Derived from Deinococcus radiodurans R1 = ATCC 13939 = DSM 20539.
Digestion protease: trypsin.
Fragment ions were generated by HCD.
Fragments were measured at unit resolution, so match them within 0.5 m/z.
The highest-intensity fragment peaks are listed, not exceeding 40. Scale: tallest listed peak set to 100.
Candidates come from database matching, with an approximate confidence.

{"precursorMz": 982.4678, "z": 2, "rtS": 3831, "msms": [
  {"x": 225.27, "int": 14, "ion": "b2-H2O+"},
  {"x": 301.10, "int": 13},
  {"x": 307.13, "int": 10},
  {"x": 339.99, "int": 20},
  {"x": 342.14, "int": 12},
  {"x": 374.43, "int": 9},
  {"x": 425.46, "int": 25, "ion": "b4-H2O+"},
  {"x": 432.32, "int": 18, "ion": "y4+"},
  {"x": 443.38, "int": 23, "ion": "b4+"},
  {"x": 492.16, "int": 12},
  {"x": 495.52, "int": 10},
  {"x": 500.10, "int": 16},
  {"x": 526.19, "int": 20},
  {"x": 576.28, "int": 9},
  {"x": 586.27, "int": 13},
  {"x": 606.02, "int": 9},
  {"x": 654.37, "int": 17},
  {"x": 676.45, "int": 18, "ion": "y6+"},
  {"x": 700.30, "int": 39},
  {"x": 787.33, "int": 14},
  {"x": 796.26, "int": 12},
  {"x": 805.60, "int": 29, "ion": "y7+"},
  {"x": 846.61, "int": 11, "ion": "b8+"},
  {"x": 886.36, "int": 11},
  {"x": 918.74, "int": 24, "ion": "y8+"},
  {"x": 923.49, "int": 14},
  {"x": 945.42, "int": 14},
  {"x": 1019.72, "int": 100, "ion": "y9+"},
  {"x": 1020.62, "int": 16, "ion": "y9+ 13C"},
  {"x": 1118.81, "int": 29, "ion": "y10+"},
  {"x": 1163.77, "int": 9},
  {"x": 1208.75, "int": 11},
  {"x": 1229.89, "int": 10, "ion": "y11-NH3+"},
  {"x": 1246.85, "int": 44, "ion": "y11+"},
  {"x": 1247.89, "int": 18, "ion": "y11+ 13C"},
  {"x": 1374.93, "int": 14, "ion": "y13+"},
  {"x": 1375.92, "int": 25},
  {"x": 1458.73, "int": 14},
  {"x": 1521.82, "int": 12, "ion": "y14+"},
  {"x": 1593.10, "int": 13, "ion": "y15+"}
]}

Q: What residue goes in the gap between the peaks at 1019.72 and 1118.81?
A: Observed difference: 99.09. Matching residue: valine (V). Residue mass: 99.07.

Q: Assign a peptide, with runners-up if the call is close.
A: ELEAM(+15.99)GAQVTIEEDGTVR - 0.99